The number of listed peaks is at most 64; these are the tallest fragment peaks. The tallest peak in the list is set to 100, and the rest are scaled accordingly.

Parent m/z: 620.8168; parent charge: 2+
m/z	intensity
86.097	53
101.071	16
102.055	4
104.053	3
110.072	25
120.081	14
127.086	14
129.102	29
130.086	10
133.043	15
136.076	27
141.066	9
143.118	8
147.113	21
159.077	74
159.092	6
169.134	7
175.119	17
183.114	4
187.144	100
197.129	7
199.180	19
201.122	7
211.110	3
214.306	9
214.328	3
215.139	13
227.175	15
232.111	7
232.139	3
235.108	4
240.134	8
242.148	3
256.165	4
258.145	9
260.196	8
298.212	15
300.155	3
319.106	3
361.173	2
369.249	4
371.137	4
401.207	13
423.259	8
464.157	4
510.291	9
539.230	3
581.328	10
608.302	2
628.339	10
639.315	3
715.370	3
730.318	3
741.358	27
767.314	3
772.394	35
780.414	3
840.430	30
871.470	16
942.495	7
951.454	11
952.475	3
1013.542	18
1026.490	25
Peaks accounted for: 147.113 (y1), 260.196 (y2), 423.259 (y3), 510.291 (y4), 581.328 (y5), 741.358 (y6), 840.430 (y7), 1026.490 (y8), 215.139 (b2), 401.207 (b3), 129.102 (y1-18), 130.086 (y1-17), 197.129 (b2-18), 187.144 (a2), 141.066 (internal AS-18), 159.077 (internal AS), 300.155 (internal LE[Carbamidomethyl]), 319.106 (internal C[Carbamidomethyl]AS), 86.097 (immonium L/I), 133.043 (immonium C(cam)), 136.076 (immonium Y)
Possible peptides:
  TLE[Carbamidomethyl]VC[Carbamidomethyl]ASYLK, probability 0.85
PTMs: carbamidomethylation on E3 and carbamidomethylation on C5 | Precursor error: +1.7 ppm | Share of listed intensity explained: 58% | Measured neutral mass: 1239.619 Da

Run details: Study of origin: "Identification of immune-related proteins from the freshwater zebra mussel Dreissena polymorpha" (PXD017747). Sample: Dreissena polymorpha. The proteins had been digested by trypsin. The experiment used Q Exactive HF as its mass spectrometer.